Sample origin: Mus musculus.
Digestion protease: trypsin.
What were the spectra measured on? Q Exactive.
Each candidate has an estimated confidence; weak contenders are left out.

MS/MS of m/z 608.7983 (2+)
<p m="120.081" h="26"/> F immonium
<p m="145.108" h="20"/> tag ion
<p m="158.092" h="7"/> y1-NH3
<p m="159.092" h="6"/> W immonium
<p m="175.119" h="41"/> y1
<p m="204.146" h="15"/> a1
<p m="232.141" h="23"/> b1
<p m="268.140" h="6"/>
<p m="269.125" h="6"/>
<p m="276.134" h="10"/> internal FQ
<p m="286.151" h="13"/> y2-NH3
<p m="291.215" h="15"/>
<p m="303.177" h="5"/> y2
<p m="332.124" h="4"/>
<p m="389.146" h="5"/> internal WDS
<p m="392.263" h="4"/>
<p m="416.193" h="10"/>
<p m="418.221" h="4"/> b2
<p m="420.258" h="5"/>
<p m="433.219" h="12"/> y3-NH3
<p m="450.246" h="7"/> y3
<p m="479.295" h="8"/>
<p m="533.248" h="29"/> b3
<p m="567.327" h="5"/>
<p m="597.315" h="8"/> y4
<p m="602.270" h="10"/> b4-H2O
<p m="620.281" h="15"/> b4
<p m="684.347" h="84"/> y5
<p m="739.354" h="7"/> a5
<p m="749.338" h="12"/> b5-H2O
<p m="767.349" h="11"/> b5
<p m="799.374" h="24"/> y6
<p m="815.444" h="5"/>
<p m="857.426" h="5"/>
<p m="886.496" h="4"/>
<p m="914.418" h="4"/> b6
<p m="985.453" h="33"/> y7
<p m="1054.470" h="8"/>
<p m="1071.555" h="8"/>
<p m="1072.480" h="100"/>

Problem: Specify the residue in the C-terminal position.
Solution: Arginine, i.e. R.

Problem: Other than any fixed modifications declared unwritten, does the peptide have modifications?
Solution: Yes, namely an iTRAQ 4-plex tag on the N-terminus.

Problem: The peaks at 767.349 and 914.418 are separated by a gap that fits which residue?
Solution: The gap equals 147.069 and corresponds to phenylalanine (F), which has a residue mass of 147.068.

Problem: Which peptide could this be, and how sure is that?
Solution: [iTRAQ4plex]-SWDSFFQR - almost certain, 99%